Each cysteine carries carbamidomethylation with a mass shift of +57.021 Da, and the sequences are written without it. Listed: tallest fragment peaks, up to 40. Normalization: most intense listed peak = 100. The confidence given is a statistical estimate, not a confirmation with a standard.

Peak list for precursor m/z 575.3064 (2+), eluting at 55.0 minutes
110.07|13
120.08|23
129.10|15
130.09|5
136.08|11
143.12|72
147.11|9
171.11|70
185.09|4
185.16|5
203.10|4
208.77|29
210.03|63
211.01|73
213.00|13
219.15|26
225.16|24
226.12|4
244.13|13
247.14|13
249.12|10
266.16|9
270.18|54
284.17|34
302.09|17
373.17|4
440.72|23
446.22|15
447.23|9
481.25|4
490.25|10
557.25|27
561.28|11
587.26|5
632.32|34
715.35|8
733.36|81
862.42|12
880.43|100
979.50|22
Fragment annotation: {"y(1)+ +K": 147.11, "y(2)+ +H": 284.17, "y(3)+ +Y": 447.23, "y(4)+ +N": 561.28, "y(5)+ +A": 632.32, "y(6)+ +T": 733.36, "y(7)+ +F": 880.43, "y(7)++": 440.72, "y(8)+ +V": 979.50, "y(8)++": 490.25, "b(2)+ +GL": 171.11, "b(3)+ +V": 270.18, "y(1)-H2O+": 129.10, "y(1)-NH3+": 130.09, "y(2)-H2O+": 266.16, "y(6)-H2O+": 715.35, "y(7)-H2O+": 862.42, "y(8)-H2O++": 481.25, "a(2)+": 143.12, "internal VF-CO": 219.15, "internal VF": 247.14, "internal FT": 249.12, "immonium H": 110.07, "immonium F": 120.08, "immonium Y": 136.08}
Suggested sequence: GLVFTANYHK, probability 0.99
PTMs: none
Calculated mass: 1148.5978 Da
Intensity explained: 69%
Backbone bonds with an ion: 8 of 9
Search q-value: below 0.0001
Taxon: Liquorilactobacillus hordei

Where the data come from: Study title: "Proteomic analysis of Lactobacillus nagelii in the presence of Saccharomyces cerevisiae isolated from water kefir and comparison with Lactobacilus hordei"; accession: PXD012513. Experimental condition: organism: Liquorilactobacillus hordei; strain: TMW 1.1822; material: whole culture cells; treatment: none (single culture); time: 10 hour; medium: water kefir medium. Cleavage enzyme: trypsin. MS/MS on Q Exactive HF, fragmentation by HCD.